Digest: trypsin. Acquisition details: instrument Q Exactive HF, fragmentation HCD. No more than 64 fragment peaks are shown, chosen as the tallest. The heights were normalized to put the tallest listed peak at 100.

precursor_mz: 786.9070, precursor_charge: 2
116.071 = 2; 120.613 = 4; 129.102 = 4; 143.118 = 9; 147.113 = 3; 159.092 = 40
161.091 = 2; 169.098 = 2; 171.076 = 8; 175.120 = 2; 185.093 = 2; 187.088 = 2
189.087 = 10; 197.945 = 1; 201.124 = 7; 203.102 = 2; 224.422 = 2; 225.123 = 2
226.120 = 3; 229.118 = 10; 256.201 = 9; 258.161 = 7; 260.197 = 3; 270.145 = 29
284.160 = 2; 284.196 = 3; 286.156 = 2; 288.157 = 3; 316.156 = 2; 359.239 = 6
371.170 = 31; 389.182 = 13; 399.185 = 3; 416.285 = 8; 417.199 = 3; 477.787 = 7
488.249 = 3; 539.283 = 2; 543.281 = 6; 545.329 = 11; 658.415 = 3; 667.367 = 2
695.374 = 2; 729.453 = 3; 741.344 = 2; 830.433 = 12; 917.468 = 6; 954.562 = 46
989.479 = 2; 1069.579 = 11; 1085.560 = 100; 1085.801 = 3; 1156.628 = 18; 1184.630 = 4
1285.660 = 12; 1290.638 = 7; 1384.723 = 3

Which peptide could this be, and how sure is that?
STVESDPQAIEGVLK 90%

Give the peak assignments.
147.113 = y_1 | 260.197 = y_2 | 416.285 = y_4 | 545.329 = y_5 | 658.415 = y_6 | 729.453 = y_7 | 954.562 = y_9 | 477.787 = y_9 2+ | 1069.579 = y_10 | 1156.628 = y_11 | 1285.660 = y_12 | 1384.723 = y_13 | 189.087 = b_2 | 288.157 = b_3 | 417.199 = b_4 | 129.102 = y_1-H2O | 171.076 = b_2-H2O | 270.145 = b_3-H2O | 399.185 = b_4-H2O | 161.091 = a_2 | 539.283 = PQAIE internal

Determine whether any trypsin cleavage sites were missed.
No site was missed.

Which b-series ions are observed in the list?
b2, b3 and b4.

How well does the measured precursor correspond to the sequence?
The theoretical m/z is 786.9094, which gives an error of -3.1 ppm.

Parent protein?
DUF1682 domain-containing protein (BJF96_g9128, A0A2J8EDF4), residues 129 to 143.